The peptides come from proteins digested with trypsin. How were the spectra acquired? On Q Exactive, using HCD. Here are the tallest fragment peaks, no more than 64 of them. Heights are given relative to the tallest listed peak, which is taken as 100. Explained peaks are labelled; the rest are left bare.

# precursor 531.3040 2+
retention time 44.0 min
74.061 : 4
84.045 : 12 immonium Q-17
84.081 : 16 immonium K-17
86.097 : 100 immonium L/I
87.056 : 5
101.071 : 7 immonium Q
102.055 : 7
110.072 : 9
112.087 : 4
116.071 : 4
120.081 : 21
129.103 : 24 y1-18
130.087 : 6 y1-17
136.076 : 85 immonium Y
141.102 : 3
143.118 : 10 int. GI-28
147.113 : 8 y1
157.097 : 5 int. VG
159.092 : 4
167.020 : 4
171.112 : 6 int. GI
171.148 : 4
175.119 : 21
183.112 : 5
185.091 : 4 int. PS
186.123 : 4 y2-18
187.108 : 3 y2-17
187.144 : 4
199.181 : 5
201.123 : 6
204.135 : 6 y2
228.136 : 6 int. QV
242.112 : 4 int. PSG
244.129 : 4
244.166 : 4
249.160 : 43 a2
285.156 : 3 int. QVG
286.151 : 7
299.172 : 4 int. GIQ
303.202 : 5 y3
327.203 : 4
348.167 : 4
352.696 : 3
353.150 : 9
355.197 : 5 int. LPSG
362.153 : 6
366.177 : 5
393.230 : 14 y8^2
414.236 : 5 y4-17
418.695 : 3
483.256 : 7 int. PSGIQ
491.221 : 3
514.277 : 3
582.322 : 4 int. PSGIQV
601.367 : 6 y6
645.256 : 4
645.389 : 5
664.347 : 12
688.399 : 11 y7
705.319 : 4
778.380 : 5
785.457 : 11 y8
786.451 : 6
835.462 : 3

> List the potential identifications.
YLPSGIQVGK (prob. 0.99)

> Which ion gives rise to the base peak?
m/z 86.097 represents immonium L/I, namely the immonium ion of leucine or isoleucine.